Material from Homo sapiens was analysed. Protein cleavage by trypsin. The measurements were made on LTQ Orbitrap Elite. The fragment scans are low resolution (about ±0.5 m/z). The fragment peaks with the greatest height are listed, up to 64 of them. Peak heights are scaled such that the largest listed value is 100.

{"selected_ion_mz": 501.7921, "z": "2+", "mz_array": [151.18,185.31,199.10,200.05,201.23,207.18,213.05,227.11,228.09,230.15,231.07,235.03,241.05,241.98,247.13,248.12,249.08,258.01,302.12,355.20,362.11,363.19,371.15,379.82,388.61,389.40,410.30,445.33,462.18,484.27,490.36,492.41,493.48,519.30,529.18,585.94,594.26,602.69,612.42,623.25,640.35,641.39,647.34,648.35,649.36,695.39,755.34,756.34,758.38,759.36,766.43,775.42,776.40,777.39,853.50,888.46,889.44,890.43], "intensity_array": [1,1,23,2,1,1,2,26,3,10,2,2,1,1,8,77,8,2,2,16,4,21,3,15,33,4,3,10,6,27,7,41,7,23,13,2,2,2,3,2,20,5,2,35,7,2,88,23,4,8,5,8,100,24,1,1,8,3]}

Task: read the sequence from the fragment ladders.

The precursor is at m/z 501.7921, its charge is 2+, and its neutral mass is 1001.570 Da.

The y series is read from the C-terminus and starts from water plus a proton (19.018):
y? 151.18: +132.16 = a stretch that the mass alone does not identify
y? 248.12: +96.94 = P
y? 363.19: +115.07 = D
y? 462.18: +98.99 = V
y? 519.30: +57.12 = G
y? 648.35: +129.05 = E
y? 776.40: +128.05 = K/Q
y? 889.44: +113.04 = L/I
Delta (MH+ - last y): 113.14 = L/I

Take a proton (1.007) as the start and read the b series from the N-terminus:
b2 227.11: +226.10 = a gap (could be E + P, or L/I + L/I, in either order)
b3 355.20: +128.09 = K/Q
b4 484.27: +129.07 = E
b? 640.35: +156.08 = a gap (could be R, or G + V, in either order)
b? 755.34: +114.99 = D
How far from the last b ion to MH+ minus water? 229.23 = a gap (could be D + N, or K/Q + T, in either order)

Result: LL(K/Q)EGVDP<132.16>, incomplete where a mass is shown. Each L may be isoleucine.

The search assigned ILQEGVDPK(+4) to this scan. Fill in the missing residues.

132.16 = K(+4) (calculated 132.120)
Calculated mass 1001.570 Da; observed 1001.570 Da.

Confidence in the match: 99%
Peak annotations: 151.18 y1+, 199.10 a2+, 227.11 b2+, 230.15 y2-H2O+, 248.12 y2+, 355.20 b3+, 363.19 y3+, 379.82 y7-H2O++, 388.61 y7++, 445.33 y8++ or y4-NH3+, 462.18 y4+, 484.27 b4+, 492.41 precursor-H2O++, 519.30 y5+, 612.42 a6+, 623.25 b6-NH3+, 640.35 b6+, 641.39 b6+ iso1, 648.35 y6+, 649.36 y6+ iso1, 755.34 b7+, 756.34 b7+ iso1, 758.38 y7-H2O+, 759.36 y7-NH3+, 776.40 y7+, 777.39 y7+ iso1, 889.44 y8+, 890.43 y8+ iso1